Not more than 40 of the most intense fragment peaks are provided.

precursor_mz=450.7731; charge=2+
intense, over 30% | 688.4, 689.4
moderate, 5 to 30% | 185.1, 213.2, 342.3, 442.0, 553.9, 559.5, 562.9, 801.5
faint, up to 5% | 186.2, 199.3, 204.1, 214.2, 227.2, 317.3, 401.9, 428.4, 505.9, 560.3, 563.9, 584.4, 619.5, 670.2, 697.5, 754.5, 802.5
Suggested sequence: VLELEIGK
Confidence: secure
Modified residues: none | Precursor mass error: -1.3 ppm | Cleavages seen: 6 of 7 | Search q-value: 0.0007 | Neutral mass: 899.532 Da
Peak labels:
| m/z | ion |
|---|---|
| 204.1 | y2 |
| 317.3 | y3 |
| 559.5 | y5 |
| 688.4 | y6 |
| 801.5 | y7 |
| 213.2 | b2 |
| 342.3 | b3 |
| 584.4 | b5 |
| 697.5 | b6 |
| 754.5 | b7 |
| 428.4 | y4-H2O |
| 185.1 | a2 |
| 442.0 | parent-H2O 2+ |
| 560.3 | y5 iso1 |
| 689.4 | y6 iso1 |
| 802.5 | y7 iso1 |

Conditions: Organisms in this study: Bathymodiolus thermophilus and Bathymodiolus azoricus. Sample details: material: gill tissue. The sample was digested using trypsin. Low-resolution MS/MS; allow 0.5 m/z on fragment masses.